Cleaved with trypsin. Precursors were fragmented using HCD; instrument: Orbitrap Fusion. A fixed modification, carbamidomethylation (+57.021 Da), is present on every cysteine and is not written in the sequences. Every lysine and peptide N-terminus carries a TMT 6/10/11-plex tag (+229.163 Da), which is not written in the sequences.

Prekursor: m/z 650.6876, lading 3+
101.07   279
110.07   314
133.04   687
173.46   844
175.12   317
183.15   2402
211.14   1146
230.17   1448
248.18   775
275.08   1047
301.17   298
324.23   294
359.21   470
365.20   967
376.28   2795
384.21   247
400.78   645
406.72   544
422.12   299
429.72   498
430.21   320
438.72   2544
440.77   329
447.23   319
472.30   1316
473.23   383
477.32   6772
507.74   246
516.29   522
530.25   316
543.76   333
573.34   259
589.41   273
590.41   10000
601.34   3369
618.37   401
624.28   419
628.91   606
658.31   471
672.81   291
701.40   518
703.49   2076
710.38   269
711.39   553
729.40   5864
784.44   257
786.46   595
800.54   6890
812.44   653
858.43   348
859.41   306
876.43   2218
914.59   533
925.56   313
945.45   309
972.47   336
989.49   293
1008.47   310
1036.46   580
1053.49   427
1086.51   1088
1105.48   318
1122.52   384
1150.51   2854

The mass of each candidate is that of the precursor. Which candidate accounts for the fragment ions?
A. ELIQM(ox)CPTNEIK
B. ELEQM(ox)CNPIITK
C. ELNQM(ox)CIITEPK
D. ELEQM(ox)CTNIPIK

The answer is B. In terms of matched b and y ions, the counts are 3 for A, 14 for B, 3 for C and 8 for D.

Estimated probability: 0.99
What each peak is: 101.07: immonium Q, 133.04: immonium C(cam), 183.15: internal PI-CO, 211.14: internal PI, 230.17: intact tag, 275.08: internal CN, 324.23: internal PII, 359.21: b1, 376.28: y1, 400.78: y5^2, 422.12: internal M(ox)CN, 472.30: b2, 477.32: y2, 573.34: a3, 590.41: y3, 601.34: b3, 701.40: a4, 703.49: y4, 711.39: b4-H2O, 729.40: b4, 800.54: y5, 812.44: b5-CH4SO, 858.43: b5-H2O, 859.41: b5-NH3, 876.43: b5, 914.59: y6, 972.47: b6-CH4SO, 1008.47: a6, 1036.46: b6, 1086.51: b7-CH4SO, 1122.52: a7, 1150.51: b7